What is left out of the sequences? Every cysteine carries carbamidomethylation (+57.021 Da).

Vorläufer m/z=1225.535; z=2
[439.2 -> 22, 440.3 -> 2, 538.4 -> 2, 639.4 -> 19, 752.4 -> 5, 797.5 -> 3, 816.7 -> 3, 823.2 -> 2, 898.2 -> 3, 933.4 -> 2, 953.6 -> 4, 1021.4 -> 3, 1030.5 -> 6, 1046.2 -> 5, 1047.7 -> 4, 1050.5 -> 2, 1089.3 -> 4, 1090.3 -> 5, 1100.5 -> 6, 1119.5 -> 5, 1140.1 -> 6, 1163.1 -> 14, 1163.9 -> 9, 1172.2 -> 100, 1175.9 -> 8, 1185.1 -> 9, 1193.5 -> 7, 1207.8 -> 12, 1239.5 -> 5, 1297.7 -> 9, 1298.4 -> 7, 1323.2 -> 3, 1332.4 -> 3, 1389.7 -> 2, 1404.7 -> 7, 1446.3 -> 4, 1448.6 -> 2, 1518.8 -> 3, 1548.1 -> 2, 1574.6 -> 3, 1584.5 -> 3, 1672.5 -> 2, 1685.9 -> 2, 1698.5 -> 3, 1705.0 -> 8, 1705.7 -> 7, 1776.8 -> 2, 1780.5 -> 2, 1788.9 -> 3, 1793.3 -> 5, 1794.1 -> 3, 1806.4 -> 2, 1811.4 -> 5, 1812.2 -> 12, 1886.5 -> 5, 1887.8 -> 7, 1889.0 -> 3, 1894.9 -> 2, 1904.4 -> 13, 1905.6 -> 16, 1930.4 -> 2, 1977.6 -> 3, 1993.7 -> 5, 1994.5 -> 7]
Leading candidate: LIEAEDNM(ox)NCQM(diox)SNITVTYR (prob. 90%)
Mods: oxidation on M8 and dioxidation on M12
Intensity explained: 16%
Cleavages seen: 7 of 19
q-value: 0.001
Source protein: Small nuclear ribonucleoprotein Sm D3 (SNRPD3, P62318)
Protein's organism: Homo sapiens
Precursor neutral mass: 2449.055 Da
Order taken from the database: L1-M8, C10-M12, T16-V17, T18-R20
Peak assignments: 439.2 is y3 | 639.4 is y5 | 752.4 is y6 | 953.6 is y8 | 1404.7 is y11 | 1518.8 is y12 | 1584.5 is b13 | 1698.5 is b14 | 1993.7 is b17-H2O | 440.3 is y3 13C

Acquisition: Species: Homo sapiens. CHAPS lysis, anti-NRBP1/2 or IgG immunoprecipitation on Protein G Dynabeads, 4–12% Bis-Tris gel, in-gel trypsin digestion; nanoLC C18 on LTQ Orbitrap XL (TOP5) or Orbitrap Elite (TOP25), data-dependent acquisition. Sample details: strain: MCF-7; material: cells; extract: immunoprecipitate, in-gel trypsin digest. Digestion of the proteins employed trypsin. Fragment m/z values are accurate only to about 0.5.